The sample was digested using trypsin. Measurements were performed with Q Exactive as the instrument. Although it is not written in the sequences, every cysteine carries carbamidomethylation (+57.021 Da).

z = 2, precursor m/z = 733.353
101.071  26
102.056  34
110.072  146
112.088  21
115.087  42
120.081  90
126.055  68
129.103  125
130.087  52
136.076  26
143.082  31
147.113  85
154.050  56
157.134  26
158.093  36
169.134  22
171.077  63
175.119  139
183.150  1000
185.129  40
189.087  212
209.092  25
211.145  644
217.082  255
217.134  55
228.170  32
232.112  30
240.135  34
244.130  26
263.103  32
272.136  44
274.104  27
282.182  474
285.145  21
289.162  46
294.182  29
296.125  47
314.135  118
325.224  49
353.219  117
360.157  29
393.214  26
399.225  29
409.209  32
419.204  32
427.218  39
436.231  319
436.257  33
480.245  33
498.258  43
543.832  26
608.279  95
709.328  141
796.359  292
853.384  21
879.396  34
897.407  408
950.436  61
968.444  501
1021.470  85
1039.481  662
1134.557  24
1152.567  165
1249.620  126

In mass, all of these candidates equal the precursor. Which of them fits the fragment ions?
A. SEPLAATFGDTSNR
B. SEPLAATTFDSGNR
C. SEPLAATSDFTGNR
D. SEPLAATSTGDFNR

Option D: SEPLAATSTGDFNR. Compare the matched b and y ions: 12 for A, 12 for B, 13 for C and 15 for D.

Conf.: 99%
Labelled peaks: {"102.056": "Imm-E", "112.088": "Imm-R-NH3", "115.087": "int. AA-CO", "120.081": "Imm-F", "143.082": "int. AA", "157.134": "int. LA-CO", "158.093": "y1-NH3", "175.119": "y1", "183.150": "int. PL-CO", "185.129": "int. LA", "189.087": "a2", "211.145": "int. PL", "217.082": "b2", "244.130": "int. AAT", "263.103": "int. DF", "272.136": "y2-NH3", "274.104": "int. TGD", "282.182": "int. PLA", "289.162": "y2", "296.125": "b3-H2O", "314.135": "b3", "353.219": "int. PLAA", "399.225": "a4", "409.209": "b4-H2O", "419.204": "y3-NH3", "427.218": "b4", "436.231": "y3", "480.245": "b5-H2O", "498.258": "b5", "608.279": "y5", "709.328": "y6", "796.359": "y7", "879.396": "y8-H2O", "897.407": "y8", "950.436": "y9-H2O", "968.444": "y9", "1021.470": "y10-H2O", "1039.481": "y10", "1134.557": "y11-H2O", "1152.567": "y11", "1249.620": "y12"}